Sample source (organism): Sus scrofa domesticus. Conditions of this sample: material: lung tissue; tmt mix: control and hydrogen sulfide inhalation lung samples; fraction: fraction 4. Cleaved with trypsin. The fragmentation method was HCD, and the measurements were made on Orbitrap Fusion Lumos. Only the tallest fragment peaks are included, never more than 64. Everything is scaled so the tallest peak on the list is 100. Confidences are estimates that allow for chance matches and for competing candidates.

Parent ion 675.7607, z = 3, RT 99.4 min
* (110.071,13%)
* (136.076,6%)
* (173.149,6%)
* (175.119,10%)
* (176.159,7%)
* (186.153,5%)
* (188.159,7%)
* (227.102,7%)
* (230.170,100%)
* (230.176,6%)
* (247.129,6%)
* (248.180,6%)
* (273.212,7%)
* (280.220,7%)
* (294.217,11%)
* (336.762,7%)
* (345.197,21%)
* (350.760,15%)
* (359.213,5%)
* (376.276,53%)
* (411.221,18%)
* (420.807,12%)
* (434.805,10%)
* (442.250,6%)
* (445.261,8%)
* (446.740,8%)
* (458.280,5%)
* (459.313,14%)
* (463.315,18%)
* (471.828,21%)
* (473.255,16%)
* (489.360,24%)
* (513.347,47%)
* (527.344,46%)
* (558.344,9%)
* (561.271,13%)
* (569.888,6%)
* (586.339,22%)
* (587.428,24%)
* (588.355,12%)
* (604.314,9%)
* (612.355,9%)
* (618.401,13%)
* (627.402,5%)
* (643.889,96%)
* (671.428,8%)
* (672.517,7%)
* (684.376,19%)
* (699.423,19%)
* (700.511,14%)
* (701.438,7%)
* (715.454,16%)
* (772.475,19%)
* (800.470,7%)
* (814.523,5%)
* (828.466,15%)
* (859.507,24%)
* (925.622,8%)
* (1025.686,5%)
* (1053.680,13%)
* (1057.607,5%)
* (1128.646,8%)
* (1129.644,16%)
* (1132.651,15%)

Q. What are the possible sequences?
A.
  (+229.16)-K(+229.16)LPAGQISGPEIK(+229.16)	0.99

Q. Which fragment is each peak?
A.
230.170 → whole tag
294.217 → b1(2+)
350.760 → b2(2+)
376.276 → y1
434.805 → b4(2+)
463.315 → b5(2+)
489.360 → y2
527.344 → b6(2+)
587.428 → b1
618.401 → y3
627.402 → b8(2+)
672.517 → a2
700.511 → b2
715.454 → y4
772.475 → y5
859.507 → y6
925.622 → b5
1025.686 → a6
1053.680 → b6

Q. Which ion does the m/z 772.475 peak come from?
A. m/z 772.475, ion y5, the last 5 residues (GPEIK), charge 1+.